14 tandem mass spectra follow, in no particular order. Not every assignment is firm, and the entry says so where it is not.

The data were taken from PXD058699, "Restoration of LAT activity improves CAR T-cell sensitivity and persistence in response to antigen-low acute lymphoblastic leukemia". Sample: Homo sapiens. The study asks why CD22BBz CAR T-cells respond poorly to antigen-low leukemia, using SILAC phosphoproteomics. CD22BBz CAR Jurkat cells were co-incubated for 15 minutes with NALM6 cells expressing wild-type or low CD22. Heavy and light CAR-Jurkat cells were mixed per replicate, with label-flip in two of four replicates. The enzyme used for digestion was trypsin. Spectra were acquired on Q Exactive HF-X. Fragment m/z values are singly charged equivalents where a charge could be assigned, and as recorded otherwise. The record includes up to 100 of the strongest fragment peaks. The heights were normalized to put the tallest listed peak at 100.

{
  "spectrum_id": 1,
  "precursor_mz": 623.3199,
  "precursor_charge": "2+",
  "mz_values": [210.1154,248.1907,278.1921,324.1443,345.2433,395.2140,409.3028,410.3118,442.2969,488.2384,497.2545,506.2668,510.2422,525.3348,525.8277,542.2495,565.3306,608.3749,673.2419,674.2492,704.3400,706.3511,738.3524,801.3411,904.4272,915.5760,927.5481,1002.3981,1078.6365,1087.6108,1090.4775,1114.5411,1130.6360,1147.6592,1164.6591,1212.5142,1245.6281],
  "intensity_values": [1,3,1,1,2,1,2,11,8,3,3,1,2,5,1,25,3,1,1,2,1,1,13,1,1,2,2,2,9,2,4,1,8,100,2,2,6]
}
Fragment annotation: [(738.3524, "b6-H3PO4"), (410.3118, "y3"), (1078.6365, "y8"), (1245.6281, "prec"), (525.3348, "y4"), (915.5760, "y7"), (510.2422, "b4-H3PO4"), (278.1921, "y2"), (395.2140, "b3-H3PO4")]
Interpretation: S[Phospho]YR[Label:13C(6)]DLDK[Label:2H(4)]PR[Label:13C(6)]
Confidence: near certain, 99%
Elemental formula: C37[13C]12H77[2H]4N16O19P
Intensity explained: 21%
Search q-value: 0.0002
Measured neutral mass: 1244.625 Da
Order not shown by the fragments: R3-L5, P8-R9

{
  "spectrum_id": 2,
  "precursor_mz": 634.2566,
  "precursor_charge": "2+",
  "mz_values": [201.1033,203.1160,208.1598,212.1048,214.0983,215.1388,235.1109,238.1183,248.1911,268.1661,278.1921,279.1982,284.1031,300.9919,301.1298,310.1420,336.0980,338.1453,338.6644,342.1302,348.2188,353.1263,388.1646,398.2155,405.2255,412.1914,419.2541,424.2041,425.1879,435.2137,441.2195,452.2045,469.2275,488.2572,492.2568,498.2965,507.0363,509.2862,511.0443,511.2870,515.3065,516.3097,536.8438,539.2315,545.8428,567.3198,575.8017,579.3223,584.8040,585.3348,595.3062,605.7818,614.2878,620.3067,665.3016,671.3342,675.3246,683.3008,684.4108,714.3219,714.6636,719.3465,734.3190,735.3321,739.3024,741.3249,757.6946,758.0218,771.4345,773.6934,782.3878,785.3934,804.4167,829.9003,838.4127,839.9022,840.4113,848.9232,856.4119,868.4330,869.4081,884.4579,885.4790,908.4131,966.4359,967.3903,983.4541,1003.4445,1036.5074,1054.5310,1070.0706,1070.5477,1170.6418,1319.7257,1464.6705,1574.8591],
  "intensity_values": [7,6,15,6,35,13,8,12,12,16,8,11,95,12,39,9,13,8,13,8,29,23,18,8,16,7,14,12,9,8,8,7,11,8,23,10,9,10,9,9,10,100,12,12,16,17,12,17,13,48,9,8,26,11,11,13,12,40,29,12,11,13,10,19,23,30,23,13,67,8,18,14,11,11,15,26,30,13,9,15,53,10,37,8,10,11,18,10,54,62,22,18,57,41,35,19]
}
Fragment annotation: [(516.3097, "y6-H3PO4"), (284.1031, "b2-NH3"), (869.4081, "y9-H3PO4"), (301.1298, "b2"), (348.2188, "y4-H3PO4"), (614.2878, "y6"), (983.4541, "y10-H3PO4"), (388.1646, "b3"), (782.3878, "y8-H3PO4"), (208.1598, "y2"), (419.2541, "y5-H3PO4"), (336.0980, "int(S[Phospho]PA)"), (469.2275, "b4-H2O"), (967.3903, "y9"), (279.1982, "y3"), (435.2137, "y9-H3PO4^2+")]
Interpretation: WNSVS[Phospho]PAS[Phospho]AGK[Label:2H(4)]
Confidence: near certain, 99%
Elemental formula: C48H72[2H]4N14O22P2
Intensity explained: 26%
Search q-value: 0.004
Measured neutral mass: 1266.499 Da
Order not shown by the fragments: W1-N2, V4-S5, P6-S8, G10-K11

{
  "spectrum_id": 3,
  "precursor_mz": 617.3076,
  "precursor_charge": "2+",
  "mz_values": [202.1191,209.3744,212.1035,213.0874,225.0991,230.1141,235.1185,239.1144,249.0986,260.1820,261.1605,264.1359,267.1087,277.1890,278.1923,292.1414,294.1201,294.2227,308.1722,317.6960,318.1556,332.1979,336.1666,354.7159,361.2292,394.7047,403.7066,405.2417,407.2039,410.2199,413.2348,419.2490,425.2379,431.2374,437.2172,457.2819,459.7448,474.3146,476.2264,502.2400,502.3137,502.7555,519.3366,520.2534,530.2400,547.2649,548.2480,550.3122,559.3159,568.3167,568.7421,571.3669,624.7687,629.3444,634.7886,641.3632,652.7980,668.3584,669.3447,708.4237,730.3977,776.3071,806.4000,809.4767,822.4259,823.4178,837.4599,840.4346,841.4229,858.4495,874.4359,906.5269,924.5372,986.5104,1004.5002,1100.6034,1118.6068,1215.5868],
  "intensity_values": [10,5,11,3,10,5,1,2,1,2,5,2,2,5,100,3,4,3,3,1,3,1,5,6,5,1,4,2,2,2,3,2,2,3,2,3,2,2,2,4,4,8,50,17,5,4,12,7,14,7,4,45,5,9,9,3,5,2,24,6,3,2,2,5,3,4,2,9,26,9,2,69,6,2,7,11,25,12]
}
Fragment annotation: [(278.1923, "y2"), (906.5269, "y8-H3PO4"), (571.3669, "y5-H3PO4"), (669.3447, "y5"), (548.2480, "b5-NH3"), (212.1035, "b2-H2O"), (202.1191, "a2"), (858.4495, "b8-H3PO4"), (502.7555, "y8^2+"), (1004.5002, "y8"), (568.3167, "prec-H3PO4^2+"), (354.7159, "y6-H3PO4^2+"), (708.4237, "y6-H3PO4"), (336.1666, "int(PTH)"), (230.1141, "b2"), (361.2292, "y3-H3PO4"), (809.4767, "y7-H3PO4"), (547.2649, "b5-H2O"), (403.7066, "y6^2+"), (318.1556, "int(PTH-H2O)"), (213.0874, "b2-NH3"), (260.1820, "y2-H2O"), (437.2172, "int(TPTH)"), (239.1144, "int(TH)"), (806.4000, "y6"), (474.3146, "y4-H3PO4"), (405.2417, "y7-H3PO4^2+"), (235.1185, "int(HP)")]
Interpretation: QTPTHPLT[Phospho]PR[Label:13C(6)]
Confidence: near certain, 99%
Elemental formula: C44[13C]6H83N16O18P
Intensity explained: 54%
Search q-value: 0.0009
Measured neutral mass: 1232.601 Da
Order not shown by the fragments: Q1-T2, P3-T4, P6-T8, P9-R10

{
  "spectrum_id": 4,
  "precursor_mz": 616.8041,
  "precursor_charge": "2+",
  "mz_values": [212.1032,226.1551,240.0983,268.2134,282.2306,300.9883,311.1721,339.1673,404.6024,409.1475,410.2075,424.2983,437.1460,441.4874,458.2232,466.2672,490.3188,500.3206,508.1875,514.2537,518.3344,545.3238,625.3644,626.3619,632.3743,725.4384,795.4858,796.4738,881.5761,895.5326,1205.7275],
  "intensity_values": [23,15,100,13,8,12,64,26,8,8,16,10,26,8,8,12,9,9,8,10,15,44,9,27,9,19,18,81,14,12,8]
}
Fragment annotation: nothing assigned
Interpretation: unknown
Measured neutral mass: 1231.594 Da

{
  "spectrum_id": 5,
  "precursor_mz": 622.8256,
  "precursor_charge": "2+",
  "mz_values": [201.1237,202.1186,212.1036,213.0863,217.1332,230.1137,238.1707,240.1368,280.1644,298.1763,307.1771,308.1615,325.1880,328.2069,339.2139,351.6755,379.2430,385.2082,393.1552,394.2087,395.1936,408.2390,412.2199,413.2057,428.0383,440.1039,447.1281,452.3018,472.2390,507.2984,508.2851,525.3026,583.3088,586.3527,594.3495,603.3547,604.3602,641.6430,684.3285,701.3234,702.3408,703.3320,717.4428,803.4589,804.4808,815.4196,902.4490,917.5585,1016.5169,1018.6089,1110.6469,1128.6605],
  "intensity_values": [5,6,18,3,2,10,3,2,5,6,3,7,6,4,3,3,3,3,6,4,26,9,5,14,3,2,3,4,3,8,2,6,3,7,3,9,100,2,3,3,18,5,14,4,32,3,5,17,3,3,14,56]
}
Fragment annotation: [(604.3602, "y6-H3PO4"), (804.4808, "y8-H3PO4"), (702.3408, "y6"), (212.1036, "b2-H2O"), (917.5585, "y9-H3PO4"), (413.2057, "b4-NH3"), (717.4428, "y7-H3PO4"), (230.1137, "b2"), (408.2390, "y4-H3PO4"), (507.2984, "y5-H3PO4"), (525.3026, "b5-H2O"), (202.1186, "a2"), (325.1880, "b3-H2O"), (298.1763, "int(SLP)"), (280.1644, "int(SLP-H2O)"), (412.2199, "b4-H2O"), (902.4490, "y8"), (201.1237, "int(IS)"), (213.0863, "b2-NH3"), (339.2139, "y3"), (351.6755, "y6^2+"), (238.1707, "y2"), (815.4196, "y7"), (684.3285, "y6-H2O"), (1018.6089, "y10-H3PO4")]
Interpretation: QTISLPVS[Phospho]TSK[Label:2H(4)]
Confidence: very likely, 85%
Other candidates: QTISLPVST[Phospho]SK[Label:2H(4)] [long shot, 10%]
Elemental formula: C50H86[2H]4N13O21P
Intensity explained: 62%
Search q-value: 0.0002
Measured neutral mass: 1243.637 Da
Order not shown by the fragments: Q1-T2, P6-S8, S10-K11

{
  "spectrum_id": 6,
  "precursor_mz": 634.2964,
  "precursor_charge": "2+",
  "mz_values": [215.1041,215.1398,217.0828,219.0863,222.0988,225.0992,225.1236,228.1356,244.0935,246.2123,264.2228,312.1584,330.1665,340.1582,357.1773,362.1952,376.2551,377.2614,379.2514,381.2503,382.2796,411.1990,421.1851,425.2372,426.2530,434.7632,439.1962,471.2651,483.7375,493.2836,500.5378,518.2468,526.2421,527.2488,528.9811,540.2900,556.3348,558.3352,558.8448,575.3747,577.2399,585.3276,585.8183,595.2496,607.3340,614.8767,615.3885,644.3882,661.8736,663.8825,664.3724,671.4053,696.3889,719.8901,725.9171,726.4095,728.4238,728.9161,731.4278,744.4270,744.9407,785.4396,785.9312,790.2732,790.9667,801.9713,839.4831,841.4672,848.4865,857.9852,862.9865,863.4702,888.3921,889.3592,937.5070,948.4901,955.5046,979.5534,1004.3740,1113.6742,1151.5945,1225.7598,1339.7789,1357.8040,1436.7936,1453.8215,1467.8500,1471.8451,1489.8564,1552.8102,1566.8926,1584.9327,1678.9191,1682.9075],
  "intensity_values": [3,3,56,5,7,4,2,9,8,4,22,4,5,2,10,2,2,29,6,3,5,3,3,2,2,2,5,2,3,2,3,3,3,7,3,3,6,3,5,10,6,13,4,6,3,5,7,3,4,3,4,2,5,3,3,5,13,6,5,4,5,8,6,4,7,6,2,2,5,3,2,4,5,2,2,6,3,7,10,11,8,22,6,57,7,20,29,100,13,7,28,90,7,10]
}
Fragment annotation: [(264.2228, "y2"), (575.3747, "y5"), (1004.3740, "b9"), (527.2488, "y9^2+"), (379.2514, "y3"), (595.2496, "b6-H3PO4"), (439.1962, "b4"), (731.4278, "y7-H3PO4"), (246.2123, "y2-H2O"), (790.2732, "b7"), (411.1990, "a4"), (215.1041, "b2"), (644.3882, "y6-H2O"), (421.1851, "b4-H2O"), (483.7375, "y8^2+"), (518.2468, "y9-H2O^2+"), (955.5046, "y9-H3PO4"), (889.3592, "b8")]
Interpretation: DVSHS[Phospho]SPVDLK[Label:2H(4)]
Confidence: toss-up, 50%
Other candidates: DVSHSS[Phospho]PVDLK[Label:2H(4)] [long shot, 25%]
Measured neutral mass: 1266.578 Da

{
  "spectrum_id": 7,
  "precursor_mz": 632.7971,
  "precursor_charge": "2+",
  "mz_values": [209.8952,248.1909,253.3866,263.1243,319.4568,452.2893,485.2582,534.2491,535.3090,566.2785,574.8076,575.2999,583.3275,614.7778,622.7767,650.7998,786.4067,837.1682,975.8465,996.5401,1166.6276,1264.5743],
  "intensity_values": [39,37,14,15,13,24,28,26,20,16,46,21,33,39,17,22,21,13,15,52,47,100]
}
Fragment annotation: [(996.5401, "y9"), (248.1909, "y2"), (786.4067, "y7")]
Interpretation: ST[Phospho]PLTHDGQPK[Label:2H(4)]
Confidence: long shot, 35%
Other candidates: S[Phospho]TPLTHDGQPK[Label:2H(4)] [long shot, 25%]
Measured neutral mass: 1263.580 Da

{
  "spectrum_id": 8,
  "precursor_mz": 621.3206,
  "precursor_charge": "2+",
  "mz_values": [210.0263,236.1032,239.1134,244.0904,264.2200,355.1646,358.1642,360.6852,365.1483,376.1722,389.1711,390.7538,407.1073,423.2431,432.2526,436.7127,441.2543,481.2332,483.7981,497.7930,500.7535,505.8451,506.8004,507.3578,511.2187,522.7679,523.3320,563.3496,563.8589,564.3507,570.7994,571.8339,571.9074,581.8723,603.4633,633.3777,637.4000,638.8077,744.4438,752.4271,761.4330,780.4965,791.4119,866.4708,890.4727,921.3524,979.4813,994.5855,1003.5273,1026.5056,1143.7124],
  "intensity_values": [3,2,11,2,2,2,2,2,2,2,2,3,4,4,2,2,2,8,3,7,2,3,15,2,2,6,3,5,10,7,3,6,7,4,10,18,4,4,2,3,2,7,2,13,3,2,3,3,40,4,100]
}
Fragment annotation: [(1003.5273, "y8"), (866.4708, "y7"), (239.1134, "b2"), (637.4000, "y5"), (570.7994, "y9^2+"), (752.4271, "y6"), (358.1642, "b3-H2O"), (376.1722, "b3"), (389.1711, "int(HHN)")]
Interpretation: THHNDTELIR[Label:13C(6)]
Confidence: near certain, 99%
Elemental formula: C45[13C]6H82N18O18
Intensity explained: 22%
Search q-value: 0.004
Measured neutral mass: 1240.627 Da
Order not shown by the fragments: T6-R10

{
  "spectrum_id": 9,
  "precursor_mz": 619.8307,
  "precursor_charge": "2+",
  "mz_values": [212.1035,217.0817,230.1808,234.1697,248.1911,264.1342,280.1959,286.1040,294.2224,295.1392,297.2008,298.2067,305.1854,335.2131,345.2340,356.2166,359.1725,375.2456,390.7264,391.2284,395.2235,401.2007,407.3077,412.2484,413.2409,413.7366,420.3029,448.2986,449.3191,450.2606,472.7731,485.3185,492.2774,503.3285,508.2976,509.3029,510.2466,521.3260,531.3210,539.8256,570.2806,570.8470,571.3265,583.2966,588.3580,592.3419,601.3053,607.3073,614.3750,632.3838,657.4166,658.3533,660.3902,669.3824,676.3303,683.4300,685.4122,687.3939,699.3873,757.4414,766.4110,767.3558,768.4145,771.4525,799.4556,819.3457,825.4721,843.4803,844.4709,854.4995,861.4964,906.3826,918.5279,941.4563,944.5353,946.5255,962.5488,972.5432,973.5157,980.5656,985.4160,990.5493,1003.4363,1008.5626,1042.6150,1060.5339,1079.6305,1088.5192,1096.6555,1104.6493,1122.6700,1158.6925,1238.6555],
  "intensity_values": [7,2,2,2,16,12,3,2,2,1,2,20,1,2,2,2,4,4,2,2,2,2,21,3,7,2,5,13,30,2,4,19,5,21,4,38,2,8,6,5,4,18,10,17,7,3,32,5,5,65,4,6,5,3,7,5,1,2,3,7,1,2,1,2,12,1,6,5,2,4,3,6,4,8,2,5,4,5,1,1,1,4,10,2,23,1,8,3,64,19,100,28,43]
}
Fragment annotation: [(632.3838, "b6-H3PO4"), (1238.6555, "prec"), (509.3029, "y4"), (298.2067, "y2"), (570.8470, "prec-H3PO4^2+"), (448.2986, "b4"), (941.4563, "b8"), (492.2774, "y4-NH3"), (420.3029, "a4"), (843.4803, "b8-H3PO4"), (359.1725, "int(PNF)"), (990.5493, "b9-H3PO4"), (592.3419, "y5-H3PO4"), (412.2484, "y3"), (1088.5192, "b9"), (280.1959, "y2-H2O"), (395.2235, "y3-NH3"), (335.2131, "b3"), (1060.5339, "a9")]
Interpretation: R[Label:13C(6)]TAITT[Phospho]PNFK[Label:2H(4)]
Confidence: toss-up, 60%
Other candidates: R[Label:13C(6)]TAIT[Phospho]TPNFK[Label:2H(4)] [long shot, 35%]
Measured neutral mass: 1237.647 Da

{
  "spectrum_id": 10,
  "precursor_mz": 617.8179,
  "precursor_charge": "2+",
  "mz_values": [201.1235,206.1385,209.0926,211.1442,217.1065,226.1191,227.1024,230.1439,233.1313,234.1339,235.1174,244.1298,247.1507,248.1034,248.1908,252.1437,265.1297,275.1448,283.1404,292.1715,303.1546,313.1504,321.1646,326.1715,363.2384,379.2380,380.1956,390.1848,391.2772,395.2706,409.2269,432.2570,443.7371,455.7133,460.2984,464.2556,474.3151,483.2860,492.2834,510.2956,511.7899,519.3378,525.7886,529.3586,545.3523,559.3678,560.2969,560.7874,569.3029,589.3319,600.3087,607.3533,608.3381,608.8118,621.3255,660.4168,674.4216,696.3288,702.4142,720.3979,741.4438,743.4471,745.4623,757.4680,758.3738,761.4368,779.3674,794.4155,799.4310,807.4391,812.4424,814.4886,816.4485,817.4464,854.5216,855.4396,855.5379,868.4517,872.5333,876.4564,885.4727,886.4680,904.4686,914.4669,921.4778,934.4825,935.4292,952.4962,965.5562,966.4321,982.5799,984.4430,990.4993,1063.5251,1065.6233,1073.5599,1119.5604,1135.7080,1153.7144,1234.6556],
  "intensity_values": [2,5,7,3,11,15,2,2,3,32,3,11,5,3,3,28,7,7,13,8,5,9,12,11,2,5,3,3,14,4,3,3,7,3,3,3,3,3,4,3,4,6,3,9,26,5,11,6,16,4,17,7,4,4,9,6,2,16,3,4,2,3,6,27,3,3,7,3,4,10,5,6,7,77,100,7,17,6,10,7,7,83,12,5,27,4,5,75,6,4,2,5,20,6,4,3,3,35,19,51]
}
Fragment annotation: [(854.5216, "y8-H3PO4"), (952.4962, "y8"), (757.4680, "y7-H3PO4"), (391.2772, "y3"), (283.1404, "b3"), (855.4396, "y7"), (265.1297, "b3-H2O"), (1063.5251, "y9-NH3"), (660.4168, "y6-H3PO4"), (559.3678, "y5-H3PO4"), (379.2380, "y7-H3PO4^2+"), (934.4825, "y8-H2O"), (608.8118, "prec-H2O^2+"), (460.2984, "y4-H3PO4"), (380.1956, "b4"), (982.5799, "y9-H3PO4")]
Interpretation: GPQPPTVS[Phospho]PIR[Label:13C(6)]
Confidence: very likely, 95%
Other candidates: GPQPPT[Phospho]VSPIR[Label:13C(6)] [long shot, 5%]
Elemental formula: C45[13C]6H86N15O18P
Intensity explained: 25%
Measured neutral mass: 1233.621 Da
Order not shown by the fragments: G1-Q3, P5-S8, P9-R11

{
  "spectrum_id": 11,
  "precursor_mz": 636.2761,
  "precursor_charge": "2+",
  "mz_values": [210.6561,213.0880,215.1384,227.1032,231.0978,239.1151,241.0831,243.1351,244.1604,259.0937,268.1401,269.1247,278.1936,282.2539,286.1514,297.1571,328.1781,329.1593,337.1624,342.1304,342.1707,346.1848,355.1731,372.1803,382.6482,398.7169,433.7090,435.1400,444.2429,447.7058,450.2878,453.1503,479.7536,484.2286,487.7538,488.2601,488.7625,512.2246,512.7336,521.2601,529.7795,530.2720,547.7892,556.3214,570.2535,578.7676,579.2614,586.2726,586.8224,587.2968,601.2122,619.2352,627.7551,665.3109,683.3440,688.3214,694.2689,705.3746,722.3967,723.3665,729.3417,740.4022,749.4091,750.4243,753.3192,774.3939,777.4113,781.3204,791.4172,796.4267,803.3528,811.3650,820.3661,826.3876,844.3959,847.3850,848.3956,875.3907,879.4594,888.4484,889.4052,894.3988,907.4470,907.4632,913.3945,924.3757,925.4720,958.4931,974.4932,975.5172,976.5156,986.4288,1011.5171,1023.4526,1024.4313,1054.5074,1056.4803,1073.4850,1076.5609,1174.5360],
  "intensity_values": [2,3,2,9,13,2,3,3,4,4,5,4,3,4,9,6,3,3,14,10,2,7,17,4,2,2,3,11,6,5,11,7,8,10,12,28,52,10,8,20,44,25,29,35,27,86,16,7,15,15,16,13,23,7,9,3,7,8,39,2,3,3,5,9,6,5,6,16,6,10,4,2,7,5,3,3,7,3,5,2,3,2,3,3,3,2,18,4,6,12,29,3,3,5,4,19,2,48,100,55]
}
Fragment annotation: [(627.7551, "prec-NH3^2+"), (1054.5074, "b9-H3PO4"), (925.4720, "b8-H3PO4"), (781.3204, "b6"), (587.2968, "prec-H3PO4^2+"), (231.0978, "y2-H2O"), (512.2246, "b8^2+"), (796.4267, "b7-H3PO4"), (683.3440, "b6-H3PO4"), (753.3192, "a6"), (447.7058, "b7^2+"), (1023.4526, "b8"), (244.1604, "b2-NH3"), (913.3945, "y8-H3PO4"), (729.3417, "y6"), (894.3988, "b7"), (398.7169, "b7-H3PO4^2+"), (382.6482, "b6-NH3^2+"), (342.1707, "b6-H3PO4^2+")]
Interpretation: K[Label:2H(4)]QS[Phospho]DTHLEET
Confidence: likely, 80%
Measured neutral mass: 1270.538 Da

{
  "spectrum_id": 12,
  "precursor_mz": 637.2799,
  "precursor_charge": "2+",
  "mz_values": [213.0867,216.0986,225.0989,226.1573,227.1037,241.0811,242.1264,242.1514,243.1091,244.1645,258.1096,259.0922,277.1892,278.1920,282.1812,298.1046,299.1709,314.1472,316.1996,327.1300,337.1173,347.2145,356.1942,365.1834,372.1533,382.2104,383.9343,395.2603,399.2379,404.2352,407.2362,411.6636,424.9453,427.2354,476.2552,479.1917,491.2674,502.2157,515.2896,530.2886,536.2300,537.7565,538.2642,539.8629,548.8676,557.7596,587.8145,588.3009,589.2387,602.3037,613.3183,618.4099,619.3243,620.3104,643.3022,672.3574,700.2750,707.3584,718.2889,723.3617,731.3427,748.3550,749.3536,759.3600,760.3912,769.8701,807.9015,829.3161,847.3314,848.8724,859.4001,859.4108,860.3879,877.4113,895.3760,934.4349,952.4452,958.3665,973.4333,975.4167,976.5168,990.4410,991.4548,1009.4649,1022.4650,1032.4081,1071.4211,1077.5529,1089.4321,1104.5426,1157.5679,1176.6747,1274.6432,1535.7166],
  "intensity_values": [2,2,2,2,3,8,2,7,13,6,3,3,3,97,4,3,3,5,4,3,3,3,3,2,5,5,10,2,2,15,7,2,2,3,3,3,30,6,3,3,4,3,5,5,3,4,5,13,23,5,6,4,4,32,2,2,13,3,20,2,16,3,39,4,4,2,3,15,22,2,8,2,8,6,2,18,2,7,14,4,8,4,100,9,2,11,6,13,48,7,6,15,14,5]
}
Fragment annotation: [(991.4548, "y10-H3PO4"), (278.1920, "y2"), (1089.4321, "y10"), (749.3536, "y7-H3PO4"), (620.3104, "y6-H3PO4"), (491.2674, "y5-H3PO4"), (589.2387, "y5"), (847.3314, "y7"), (718.2889, "y6"), (934.4349, "y9-H3PO4"), (404.2352, "y4-H3PO4"), (829.3161, "y7-H2O"), (243.1091, "int(GGQ)"), (700.2750, "y6-H2O"), (588.3009, "prec-H3PO4^2+"), (1032.4081, "y9"), (241.0811, "int(EE-H2O)"), (958.3665, "y8-NH3"), (242.1514, "b3"), (1104.5426, "y11-H3PO4"), (1071.4211, "y10-H2O"), (877.4113, "y8-H3PO4"), (502.2157, "y4"), (372.1533, "int(GGQE)"), (538.2642, "b6-H2O"), (258.1096, "int(QE)"), (479.1917, "y8-H2O^2+"), (259.0922, "int(EE)"), (356.1942, "int(LGGQ)"), (299.1709, "b4"), (347.2145, "y3-H3PO4"), (427.2354, "b5"), (399.2379, "a5")]
Interpretation: ALGGQEESGS[Phospho]PR[Label:13C(6)]
Confidence: near certain, 99%
Elemental formula: C41[13C]6H79N16O23P
Intensity explained: 68%
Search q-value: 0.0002
Measured neutral mass: 1272.545 Da
Order not shown by the fragments: A1-L2, G9-S10, P11-R12

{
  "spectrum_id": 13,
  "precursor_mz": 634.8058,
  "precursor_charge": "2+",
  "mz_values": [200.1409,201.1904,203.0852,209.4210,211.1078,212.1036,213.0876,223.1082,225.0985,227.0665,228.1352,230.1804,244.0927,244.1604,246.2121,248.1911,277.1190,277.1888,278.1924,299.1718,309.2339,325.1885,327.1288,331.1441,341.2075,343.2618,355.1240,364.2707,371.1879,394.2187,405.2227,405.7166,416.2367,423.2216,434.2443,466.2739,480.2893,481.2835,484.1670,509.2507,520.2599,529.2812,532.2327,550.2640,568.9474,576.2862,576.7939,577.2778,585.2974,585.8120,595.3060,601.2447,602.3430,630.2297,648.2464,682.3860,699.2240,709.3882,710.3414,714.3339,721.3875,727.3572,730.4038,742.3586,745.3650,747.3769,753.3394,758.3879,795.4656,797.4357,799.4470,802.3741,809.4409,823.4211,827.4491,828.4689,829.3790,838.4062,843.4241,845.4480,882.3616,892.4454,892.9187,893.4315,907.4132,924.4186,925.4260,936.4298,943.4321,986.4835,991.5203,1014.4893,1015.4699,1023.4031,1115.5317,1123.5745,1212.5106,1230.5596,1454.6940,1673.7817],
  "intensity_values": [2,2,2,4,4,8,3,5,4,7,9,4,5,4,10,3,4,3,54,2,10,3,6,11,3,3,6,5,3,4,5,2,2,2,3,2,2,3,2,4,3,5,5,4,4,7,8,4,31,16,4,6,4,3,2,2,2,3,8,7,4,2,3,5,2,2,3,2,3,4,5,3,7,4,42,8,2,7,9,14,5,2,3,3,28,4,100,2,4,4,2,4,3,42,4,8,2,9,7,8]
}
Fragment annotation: [(925.4260, "y8-H3PO4"), (278.1924, "y2"), (1023.4031, "y8"), (246.2121, "b2"), (714.3339, "y6-H3PO4"), (601.2447, "y5-H3PO4"), (529.2812, "y9-H3PO4^2+"), (325.1885, "int(PNL)"), (343.2618, "b3"), (277.1888, "b5-NH3^2+"), (434.2443, "y4-H3PO4"), (699.2240, "y5")]
Interpretation: IK[Label:2H(4)]PNLS[Phospho]SS[Phospho]PR[Label:13C(6)]
Confidence: very likely, 90%
Elemental formula: C41[13C]6H81[2H]4N15O21P2
Intensity explained: 33%
Measured neutral mass: 1267.597 Da
Order not shown by the fragments: I1-K2, N4-L5, S6-S8, P9-R10

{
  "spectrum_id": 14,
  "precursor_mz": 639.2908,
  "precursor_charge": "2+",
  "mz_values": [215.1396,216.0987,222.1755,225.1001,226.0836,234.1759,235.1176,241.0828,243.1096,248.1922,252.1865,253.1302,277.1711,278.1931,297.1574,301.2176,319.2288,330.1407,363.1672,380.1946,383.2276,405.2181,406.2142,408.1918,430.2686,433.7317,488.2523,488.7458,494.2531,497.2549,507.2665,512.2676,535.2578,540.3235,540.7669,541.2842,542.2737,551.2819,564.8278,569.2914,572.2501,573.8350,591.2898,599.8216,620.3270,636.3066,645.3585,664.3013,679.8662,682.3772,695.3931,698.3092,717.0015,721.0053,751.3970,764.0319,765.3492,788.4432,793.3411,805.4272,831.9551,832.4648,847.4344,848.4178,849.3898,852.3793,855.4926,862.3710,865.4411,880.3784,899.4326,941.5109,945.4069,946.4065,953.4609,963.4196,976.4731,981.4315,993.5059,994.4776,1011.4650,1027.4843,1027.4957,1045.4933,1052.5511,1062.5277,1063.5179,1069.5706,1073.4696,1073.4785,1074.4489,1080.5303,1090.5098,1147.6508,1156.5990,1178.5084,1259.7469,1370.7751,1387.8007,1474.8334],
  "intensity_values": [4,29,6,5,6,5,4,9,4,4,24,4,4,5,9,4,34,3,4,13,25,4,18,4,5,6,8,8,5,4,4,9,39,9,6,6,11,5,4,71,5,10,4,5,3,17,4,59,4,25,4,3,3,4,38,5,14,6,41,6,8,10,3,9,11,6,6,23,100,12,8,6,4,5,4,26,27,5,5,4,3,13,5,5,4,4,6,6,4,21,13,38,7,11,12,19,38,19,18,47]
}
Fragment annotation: [(865.4411, "y8-H3PO4"), (569.2914, "y5"), (751.3970, "y7-H3PO4"), (1080.5303, "y10-H3PO4"), (963.4196, "y8"), (682.3772, "y6"), (383.2276, "y3"), (252.1865, "y2"), (1178.5084, "y10"), (1074.4489, "y9-NH3"), (512.2676, "y4"), (297.1574, "b3-H2O"), (540.7669, "y10-H3PO4^2+"), (993.5059, "y9-H3PO4"), (234.1759, "y2-H2O"), (551.2819, "y5-H2O"), (497.2549, "y9-H3PO4^2+"), (945.4069, "y8-H2O"), (1073.4696, "y9-H2O"), (330.1407, "int(SQN)")]
Interpretation: VSQNS[Phospho]LGEMTK[Label:2H(4)]
Confidence: near certain, 99%
Elemental formula: C48H81[2H]4N14O22PS
Intensity explained: 34%
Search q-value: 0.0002
Measured neutral mass: 1276.567 Da
Order not shown by the fragments: S2-Q3, N4-S5, T10-K11